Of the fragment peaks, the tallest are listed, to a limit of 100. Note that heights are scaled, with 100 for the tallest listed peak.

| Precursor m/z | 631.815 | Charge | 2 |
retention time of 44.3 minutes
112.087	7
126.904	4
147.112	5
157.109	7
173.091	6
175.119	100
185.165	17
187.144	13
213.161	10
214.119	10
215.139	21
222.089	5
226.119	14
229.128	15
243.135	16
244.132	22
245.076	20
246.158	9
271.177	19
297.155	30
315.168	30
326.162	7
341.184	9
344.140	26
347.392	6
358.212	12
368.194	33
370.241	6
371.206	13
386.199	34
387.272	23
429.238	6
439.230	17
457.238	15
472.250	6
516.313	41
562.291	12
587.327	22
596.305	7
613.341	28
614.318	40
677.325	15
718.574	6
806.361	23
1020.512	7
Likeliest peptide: LETIEDSQTAR [99%]
Modifications: none
Chemical formula: C51H87N15O22
Bond coverage: 6 of 10
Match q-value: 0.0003
Measured neutral mass: 1261.615 Da
Fragment assignments:
imm R-NH3: 112.087
y1-H2O+: 157.109
y1+: 175.119
a2+: 215.139
y2-NH3+: 229.128
b2+: 243.135
y2+: 246.158
y5+: 562.291
y6+: 677.325
y7+: 806.361
y9+: 1020.512

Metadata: The study covers Streptococcus pneumoniae TIGR4 and Streptococcus pneumoniae D39. Enzyme: trypsin. MS instrument: Q Exactive HF.